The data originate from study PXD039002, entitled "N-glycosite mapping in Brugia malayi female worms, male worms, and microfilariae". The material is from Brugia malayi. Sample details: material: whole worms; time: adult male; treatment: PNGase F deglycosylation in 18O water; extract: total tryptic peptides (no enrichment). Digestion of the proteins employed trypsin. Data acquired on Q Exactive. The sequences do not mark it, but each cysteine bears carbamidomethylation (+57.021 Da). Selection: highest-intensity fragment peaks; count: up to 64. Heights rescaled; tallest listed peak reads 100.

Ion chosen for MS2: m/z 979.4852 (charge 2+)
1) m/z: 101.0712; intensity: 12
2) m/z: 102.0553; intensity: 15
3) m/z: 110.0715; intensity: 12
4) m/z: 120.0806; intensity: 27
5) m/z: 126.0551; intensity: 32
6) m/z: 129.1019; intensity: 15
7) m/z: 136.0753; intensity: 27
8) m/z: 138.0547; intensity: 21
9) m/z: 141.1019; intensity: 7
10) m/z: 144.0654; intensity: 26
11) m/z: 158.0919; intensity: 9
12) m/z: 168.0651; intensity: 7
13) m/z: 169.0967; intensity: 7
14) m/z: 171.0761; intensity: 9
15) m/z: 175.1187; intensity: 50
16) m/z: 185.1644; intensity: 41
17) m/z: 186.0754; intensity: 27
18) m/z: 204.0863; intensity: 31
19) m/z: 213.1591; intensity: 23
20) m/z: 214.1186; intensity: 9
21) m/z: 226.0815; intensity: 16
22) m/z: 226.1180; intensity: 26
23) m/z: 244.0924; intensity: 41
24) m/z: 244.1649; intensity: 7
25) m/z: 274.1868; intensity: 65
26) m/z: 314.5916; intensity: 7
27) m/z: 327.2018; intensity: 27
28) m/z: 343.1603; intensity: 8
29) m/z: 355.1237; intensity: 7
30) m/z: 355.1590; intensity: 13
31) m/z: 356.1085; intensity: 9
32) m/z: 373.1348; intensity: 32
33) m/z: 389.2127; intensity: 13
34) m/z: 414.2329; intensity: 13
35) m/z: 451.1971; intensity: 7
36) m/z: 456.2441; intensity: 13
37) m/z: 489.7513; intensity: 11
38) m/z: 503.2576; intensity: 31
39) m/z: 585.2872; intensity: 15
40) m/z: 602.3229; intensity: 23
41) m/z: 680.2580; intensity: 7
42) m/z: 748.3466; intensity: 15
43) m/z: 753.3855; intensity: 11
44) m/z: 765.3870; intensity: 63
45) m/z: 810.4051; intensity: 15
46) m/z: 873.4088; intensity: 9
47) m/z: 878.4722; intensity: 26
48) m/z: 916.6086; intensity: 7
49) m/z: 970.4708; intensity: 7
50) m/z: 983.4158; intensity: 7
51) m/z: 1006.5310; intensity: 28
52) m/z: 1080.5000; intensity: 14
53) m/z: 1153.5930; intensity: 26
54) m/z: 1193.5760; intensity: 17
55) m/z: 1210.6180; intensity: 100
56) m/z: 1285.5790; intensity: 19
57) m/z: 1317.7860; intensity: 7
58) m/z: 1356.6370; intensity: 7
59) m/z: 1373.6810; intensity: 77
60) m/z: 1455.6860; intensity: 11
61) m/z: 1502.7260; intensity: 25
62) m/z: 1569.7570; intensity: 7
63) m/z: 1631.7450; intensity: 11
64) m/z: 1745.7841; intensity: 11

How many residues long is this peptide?
Residue count: 16.

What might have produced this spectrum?
- IVNEEYGFQIYVNDVR [99%]

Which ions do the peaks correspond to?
{"immonium Q": 101.0712, "immonium E": 102.0553, "immonium F": 120.0806, "immonium Y": 136.0753, "y(1)-NH3": 158.0919, "y(1)": 175.1187, "a(2)": 185.1644, "b(2)": 213.1591, "int. VN": 214.1186, "int. NE-H2O": 226.0815, "int. NE": 244.0924, "y(2)": 274.1868, "b(3)": 327.2018, "int. VNE": 343.1603, "int. NEE-H2O": 355.1237, "int. NEE": 373.1348, "y(3)": 389.2127, "b(4)": 456.2441, "y(4)": 503.2576, "b(5)": 585.2872, "y(5)": 602.3229, "b(6)": 748.3466, "y(6)": 765.3870, "y(14)++": 873.4088, "y(7)": 878.4722, "precursor-H2O++": 970.4708, "y(8)": 1006.5310, "b(9)": 1080.5000, "y(9)": 1153.5930, "b(10)": 1193.5760, "y(10)": 1210.6180, "b(11)": 1356.6370, "y(11)": 1373.6810, "y(12)": 1502.7260, "b(13)": 1569.7570}

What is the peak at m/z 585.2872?
The peak at m/z 585.2872 is the ion b(5), which here means the first 5 residues (IVNEE), charge 1+.

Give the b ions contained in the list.
b2, b3, b4, b5, b6, b9, b10, b11 and b13.